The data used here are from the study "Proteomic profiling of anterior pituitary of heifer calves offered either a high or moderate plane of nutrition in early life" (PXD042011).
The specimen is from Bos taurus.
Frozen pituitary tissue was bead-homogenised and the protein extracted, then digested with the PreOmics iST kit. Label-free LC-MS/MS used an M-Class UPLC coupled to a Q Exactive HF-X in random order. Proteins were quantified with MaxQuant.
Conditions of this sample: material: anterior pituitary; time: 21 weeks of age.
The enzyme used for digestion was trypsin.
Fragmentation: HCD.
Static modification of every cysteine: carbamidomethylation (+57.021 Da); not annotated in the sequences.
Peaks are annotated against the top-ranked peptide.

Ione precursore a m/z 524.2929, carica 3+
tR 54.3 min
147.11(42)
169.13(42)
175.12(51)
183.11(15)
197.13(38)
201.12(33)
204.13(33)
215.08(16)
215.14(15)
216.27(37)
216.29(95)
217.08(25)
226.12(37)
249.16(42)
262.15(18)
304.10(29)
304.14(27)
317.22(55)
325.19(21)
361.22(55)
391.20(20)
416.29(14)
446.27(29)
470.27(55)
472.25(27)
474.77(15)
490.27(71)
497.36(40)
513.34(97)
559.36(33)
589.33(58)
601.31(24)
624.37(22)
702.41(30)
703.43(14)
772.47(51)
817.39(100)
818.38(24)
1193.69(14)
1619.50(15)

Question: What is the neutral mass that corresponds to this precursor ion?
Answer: Neutral mass = 3 × (m/z − 1.00728) = 1569.857 Da.

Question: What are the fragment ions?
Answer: 817.39: b7 | 513.34: y5 | 317.22: y3 | 470.27: b4 | 147.11: y1 | 204.13: y2 | 601.31: b5 | 624.37: y6-NH3 | 325.19: internal-QPV | 416.29: y4

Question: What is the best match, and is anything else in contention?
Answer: RIAEMTDLQPVLGK, probability 0.99

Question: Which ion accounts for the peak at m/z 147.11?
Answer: m/z 147.11 is labelled y1, which refers to the last residue (K), charge 1+.

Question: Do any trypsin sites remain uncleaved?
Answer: 1, located after R1.

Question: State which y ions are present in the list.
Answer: y1, y2, y3, y4 and y5.